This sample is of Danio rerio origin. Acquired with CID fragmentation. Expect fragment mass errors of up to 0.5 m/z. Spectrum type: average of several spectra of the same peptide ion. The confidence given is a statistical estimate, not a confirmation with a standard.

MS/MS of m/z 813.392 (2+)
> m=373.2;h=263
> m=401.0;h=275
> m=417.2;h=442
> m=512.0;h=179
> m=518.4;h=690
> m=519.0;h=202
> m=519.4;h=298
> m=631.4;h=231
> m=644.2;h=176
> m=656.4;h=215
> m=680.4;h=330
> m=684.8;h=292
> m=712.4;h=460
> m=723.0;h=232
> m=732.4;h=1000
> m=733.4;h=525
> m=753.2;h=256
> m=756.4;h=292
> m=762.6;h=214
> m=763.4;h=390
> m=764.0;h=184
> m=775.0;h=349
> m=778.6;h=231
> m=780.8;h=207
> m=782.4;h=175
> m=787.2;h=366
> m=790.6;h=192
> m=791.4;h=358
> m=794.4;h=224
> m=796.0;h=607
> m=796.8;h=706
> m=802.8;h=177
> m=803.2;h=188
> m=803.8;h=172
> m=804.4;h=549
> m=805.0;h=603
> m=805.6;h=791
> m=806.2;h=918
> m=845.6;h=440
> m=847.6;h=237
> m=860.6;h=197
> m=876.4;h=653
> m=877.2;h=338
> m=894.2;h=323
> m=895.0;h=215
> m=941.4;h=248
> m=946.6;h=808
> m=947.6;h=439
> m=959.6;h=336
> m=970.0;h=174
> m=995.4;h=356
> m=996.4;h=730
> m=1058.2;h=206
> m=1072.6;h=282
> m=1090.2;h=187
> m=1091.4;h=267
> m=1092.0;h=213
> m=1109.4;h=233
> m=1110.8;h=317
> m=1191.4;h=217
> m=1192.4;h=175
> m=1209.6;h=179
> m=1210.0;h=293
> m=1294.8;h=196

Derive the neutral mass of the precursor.
The neutral mass is 1624.769 Da, from (m/z − 1.00728) × 2.

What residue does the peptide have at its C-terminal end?
R = arginine.

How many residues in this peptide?
Residue count: 14.

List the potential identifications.
SDEANYTITLTNQR (confidence 0.99)

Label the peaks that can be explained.
| m/z | ion |
|---|---|
| 417.2 | y3 |
| 518.4 | y4 |
| 631.4 | y5 |
| 732.4 | y6 |
| 845.6 | y7 |
| 946.6 | y8 |
| 1109.4 | y9 |
| 1294.8 | y11 |
| 712.4 | y12++ |
| 680.4 | b6 |
| 995.4 | b9 |
| 1209.6 | b11 |
| 876.4 | b8-H2O |
| 804.4 | parent-H2O++ |
| 733.4 | y6 iso1 |
| 947.6 | y8 iso1 |

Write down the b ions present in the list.
b6, b9 and b11.

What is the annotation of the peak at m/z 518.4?
You are looking at y4 at m/z 518.4, which corresponds to the last 4 residues (TNQR), charge 1+.

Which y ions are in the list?
y3, y4, y5, y6, y7, y8, y9, y11 and y12.

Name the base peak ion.
The signal at m/z 732.4 is annotated y6: the last 6 residues (TLTNQR), charge 1+.